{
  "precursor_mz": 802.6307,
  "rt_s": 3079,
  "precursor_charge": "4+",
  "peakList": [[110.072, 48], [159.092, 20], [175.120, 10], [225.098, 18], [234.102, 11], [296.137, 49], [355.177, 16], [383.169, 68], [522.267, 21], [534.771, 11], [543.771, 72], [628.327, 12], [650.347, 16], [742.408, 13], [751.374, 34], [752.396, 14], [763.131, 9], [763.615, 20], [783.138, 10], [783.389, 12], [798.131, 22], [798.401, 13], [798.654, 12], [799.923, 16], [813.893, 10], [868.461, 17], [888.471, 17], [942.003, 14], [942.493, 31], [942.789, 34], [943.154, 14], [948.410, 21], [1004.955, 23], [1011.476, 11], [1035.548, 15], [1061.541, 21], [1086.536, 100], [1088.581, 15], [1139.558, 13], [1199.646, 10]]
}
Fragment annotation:
mz,ion
175.120,y1+
522.267,y4+
751.374,y6+
1086.536,y9+
543.771,y9++
296.137,b3+
383.169,b4+
948.410,b17++
1004.955,b18++
534.771,y9-H2O++
355.177,a4+
798.131,parent-H2O++++
225.098,HS internal
110.072,H immonium
159.092,W immonium
Call: GTHSPESDSIQWFHN[+0.9840]GNLIPTHTQPSYR
Match confidence: 70%
Also possible: GTHSPESDSIQWFHNGN[+0.9840]LIPTHTQPSYR (10%); GTHSPESDSIQ[+0.9840]WFHNGNLIPTHTQPSYR (10%)
Measured neutral mass: 3206.494 Da

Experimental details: The sample originates from Homo sapiens. Enzyme used for proteolysis: trypsin. Precursor fragmentation: HCD.